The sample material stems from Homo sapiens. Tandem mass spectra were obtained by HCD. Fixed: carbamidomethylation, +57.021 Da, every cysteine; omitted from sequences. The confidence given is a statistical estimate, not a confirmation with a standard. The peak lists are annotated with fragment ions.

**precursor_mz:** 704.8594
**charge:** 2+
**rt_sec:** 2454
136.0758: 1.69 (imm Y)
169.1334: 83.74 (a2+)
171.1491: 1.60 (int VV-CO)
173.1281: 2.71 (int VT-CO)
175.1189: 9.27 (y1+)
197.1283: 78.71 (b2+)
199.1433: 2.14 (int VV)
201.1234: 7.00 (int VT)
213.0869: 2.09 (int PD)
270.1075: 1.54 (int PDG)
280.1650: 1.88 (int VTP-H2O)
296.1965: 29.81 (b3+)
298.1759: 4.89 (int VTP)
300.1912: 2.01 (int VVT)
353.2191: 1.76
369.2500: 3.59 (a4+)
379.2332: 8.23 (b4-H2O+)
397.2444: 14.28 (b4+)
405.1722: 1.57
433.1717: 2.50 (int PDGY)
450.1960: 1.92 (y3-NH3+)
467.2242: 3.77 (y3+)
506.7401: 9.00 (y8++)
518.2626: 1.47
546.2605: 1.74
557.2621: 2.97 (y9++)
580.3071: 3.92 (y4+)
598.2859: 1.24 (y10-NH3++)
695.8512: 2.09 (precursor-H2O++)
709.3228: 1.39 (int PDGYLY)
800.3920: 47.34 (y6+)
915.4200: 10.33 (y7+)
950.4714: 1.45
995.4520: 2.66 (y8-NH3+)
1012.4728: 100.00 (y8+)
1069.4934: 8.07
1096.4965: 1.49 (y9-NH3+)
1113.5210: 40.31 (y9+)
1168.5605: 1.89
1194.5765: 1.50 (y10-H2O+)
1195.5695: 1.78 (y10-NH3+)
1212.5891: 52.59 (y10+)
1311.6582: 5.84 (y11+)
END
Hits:
* PVVTPDGYLYER | high
Modifications: none | Precursor mass error: +0.6 ppm | Matched intensity: 97% | Protein: Nitric oxide synthase-interacting protein (NOSIP, Q9Y314) | Organism: Homo sapiens | Precursor neutral mass: 1407.704 Da | Order taken from the database: G7-Y8, Y10-E11